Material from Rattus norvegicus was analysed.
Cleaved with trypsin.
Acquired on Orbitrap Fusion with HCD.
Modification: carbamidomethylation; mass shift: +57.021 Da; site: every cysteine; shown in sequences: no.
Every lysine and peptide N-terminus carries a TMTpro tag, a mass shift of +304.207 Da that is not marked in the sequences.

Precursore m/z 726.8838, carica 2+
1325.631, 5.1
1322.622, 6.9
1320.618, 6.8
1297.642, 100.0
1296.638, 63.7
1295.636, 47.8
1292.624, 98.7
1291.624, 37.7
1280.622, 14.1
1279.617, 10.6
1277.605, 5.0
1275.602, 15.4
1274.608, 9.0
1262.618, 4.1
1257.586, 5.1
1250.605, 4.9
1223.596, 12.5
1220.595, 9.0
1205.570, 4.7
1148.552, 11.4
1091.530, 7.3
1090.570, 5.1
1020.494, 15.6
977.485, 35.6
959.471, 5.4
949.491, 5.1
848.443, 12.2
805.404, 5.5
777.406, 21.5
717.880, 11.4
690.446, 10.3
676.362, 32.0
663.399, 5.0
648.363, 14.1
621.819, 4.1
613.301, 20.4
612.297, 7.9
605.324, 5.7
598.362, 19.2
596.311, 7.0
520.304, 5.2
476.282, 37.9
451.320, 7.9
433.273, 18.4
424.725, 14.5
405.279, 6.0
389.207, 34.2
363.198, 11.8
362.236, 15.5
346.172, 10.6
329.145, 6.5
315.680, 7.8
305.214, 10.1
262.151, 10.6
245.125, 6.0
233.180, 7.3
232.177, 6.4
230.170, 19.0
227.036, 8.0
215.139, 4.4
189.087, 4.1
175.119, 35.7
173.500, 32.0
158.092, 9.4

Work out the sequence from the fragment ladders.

The precursor is at m/z 726.8838, its charge is 2+, and its neutral mass is 1451.753 Da.

y series, reading in from the C-terminus, initial value water plus a proton (19.018):
y1 175.119: +156.101 = R
y2 262.151: +87.032 = S
y3 363.198: +101.047 = T
y4 476.282: +113.084 = L/I
y5 605.324: +129.042 = E
y6 676.362: +71.038 = A
y7 805.404: +129.042 = E
y9 1020.494: +215.090 = a mass that would fit N + T, or Q + S
y10 1091.530: +71.036 = A
Between the last y ion and the whole peptide (MH+): 361.23 = G with the terminal +304.21

Reading the b ions from the N-terminus, with a proton (1.007) as the start:
b1 362.236: +361.229 = G with the terminal +304.21
b2 433.273: +71.037 = A
b3 520.304: +87.031 = S
b4 648.363: +128.059 = Q
b5 777.406: +129.043 = E
b6 848.443: +71.037 = A
b7 977.485: +129.042 = E
b8 1090.570: +113.085 = L/I
Mass difference, last b ion to MH+ minus H2O: 344.18 = residues not identified by this step

The peptide GASQEAEITSR is the match, with a theoretical mass of 1451.754 Da. The masses do not tell L from I, so that choice is not read from the ladders.

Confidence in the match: confident, 99%
Matched peaks: y1 175.119, y2 262.151, y3 363.198, y4 476.282, y5 605.324, y6 676.362, y7 805.404, y9 1020.494, y10 1091.530, b1 362.236, b2 433.273, b3 520.304, b4 648.363, b5 777.406, b6 848.443, b7 977.485, b8 1090.570, y1-NH3 158.092, y2-NH3 245.125, y3-NH3 346.172, b7-H2O 959.471, a2 405.279, a7 949.491, p-H2O²⁺ 717.880, QEA internal 329.145, whole tag 305.214